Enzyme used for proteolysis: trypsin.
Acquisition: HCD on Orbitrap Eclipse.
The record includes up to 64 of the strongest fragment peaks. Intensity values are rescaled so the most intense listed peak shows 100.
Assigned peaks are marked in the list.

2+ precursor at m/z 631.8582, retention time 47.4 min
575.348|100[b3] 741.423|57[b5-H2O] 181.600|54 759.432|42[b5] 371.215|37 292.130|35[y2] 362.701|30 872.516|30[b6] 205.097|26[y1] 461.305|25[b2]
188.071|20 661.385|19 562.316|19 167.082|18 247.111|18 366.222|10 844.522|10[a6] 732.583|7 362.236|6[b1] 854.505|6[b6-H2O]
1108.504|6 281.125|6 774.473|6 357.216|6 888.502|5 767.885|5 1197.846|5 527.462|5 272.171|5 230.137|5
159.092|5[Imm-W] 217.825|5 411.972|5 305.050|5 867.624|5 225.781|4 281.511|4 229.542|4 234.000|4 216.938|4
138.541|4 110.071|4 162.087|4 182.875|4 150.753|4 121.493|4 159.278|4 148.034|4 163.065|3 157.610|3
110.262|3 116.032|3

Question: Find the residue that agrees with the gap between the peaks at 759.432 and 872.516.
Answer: The match is leucine or isoleucine (L/I): gap 113.084, residue mass 113.084.

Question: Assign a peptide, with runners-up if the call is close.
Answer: (tmtpro)-GVNPSLVSW
Match confidence: 0.99

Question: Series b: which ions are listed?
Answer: b1, b2, b3, b5 and b6.